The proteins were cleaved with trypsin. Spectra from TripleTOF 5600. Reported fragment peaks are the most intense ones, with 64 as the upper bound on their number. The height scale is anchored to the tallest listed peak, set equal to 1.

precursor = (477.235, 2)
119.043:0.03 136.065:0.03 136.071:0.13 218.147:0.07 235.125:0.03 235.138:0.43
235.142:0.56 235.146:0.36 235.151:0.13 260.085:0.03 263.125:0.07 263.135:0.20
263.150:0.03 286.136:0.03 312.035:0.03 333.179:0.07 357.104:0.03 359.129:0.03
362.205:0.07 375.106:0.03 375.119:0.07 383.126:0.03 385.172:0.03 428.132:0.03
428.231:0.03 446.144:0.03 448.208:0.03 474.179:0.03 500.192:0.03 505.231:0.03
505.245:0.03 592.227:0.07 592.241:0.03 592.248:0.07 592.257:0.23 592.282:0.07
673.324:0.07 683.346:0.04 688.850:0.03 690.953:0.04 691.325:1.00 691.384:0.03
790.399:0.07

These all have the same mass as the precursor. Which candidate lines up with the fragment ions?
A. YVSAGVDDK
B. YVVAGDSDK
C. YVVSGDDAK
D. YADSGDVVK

C fits best. Matching b and y ions: 3 for A, 5 for B, 9 for C and 1 for D.

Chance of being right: 99%
Fragment matches: {"y2+": 218.15, "y3+": 333.18, "y4+": 448.21, "y5+": 505.23, "y6+": 592.26, "y7+": 691.33, "y8+": 790.40, "b2+": 263.14, "b3+": 362.21, "y7-H2O+": 673.32, "a2+": 235.14}